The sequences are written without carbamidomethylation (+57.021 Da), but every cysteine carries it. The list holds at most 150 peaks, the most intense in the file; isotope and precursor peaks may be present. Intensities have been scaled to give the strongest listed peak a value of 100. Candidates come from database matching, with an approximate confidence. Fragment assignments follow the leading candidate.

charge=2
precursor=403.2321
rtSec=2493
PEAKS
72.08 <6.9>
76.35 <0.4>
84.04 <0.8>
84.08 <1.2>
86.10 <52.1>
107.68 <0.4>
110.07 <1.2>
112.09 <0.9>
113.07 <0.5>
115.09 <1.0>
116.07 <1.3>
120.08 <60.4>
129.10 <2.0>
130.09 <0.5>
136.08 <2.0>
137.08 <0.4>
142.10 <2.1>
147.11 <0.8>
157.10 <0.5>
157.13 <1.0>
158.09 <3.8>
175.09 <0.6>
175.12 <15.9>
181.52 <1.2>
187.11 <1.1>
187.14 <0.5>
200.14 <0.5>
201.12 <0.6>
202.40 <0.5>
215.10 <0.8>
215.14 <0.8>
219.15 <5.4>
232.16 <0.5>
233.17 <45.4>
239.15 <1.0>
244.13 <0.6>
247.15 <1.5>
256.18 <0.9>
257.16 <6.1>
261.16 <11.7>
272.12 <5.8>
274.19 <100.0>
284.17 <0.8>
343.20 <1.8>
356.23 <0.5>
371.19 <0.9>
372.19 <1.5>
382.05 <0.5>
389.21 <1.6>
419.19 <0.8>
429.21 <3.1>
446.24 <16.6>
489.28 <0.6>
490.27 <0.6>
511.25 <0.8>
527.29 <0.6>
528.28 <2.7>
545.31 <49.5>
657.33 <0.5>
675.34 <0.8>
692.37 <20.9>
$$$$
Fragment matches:
- y1, 175.12
- y2, 274.19
- y3, 389.21
- y4, 446.24
- y5, 545.31
- y6, 692.37
- b2, 261.16
- y1-NH3, 158.09
- y2-H2O, 256.18
- y2-NH3, 257.16
- y3-NH3, 372.19
- y4-NH3, 429.21
- y5-H2O, 527.29
- y5-NH3, 528.28
- y6-NH3, 675.34
- a2, 233.17
- internal VG-CO, 129.10
- internal VG, 157.10
- internal DV-CO, 187.11
- internal DV, 215.10
- internal FV-CO, 219.15
- internal FV, 247.15
- internal VGD, 272.12
- internal VGDV, 371.19
- internal FVGD, 419.19
- immonium V, 72.08
- immonium L/I, 86.10
- immonium R-NH3, 112.09
- immonium F, 120.08
Leading candidate: LFVGDVR [near certain]
Chemical formula: C37H60N10O10; Precursor mass error: +0.3 ppm; Cleavages seen: 6 of 6; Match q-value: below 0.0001; Measured neutral mass: 804.450 Da

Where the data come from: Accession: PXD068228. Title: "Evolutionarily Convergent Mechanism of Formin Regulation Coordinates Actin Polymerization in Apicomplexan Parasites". Organism: Toxoplasma gondii ME49. Experimental condition: strain: ME49; extract: in-gel tryptic digest. Protease: trypsin. The measurements were made on Orbitrap Eclipse.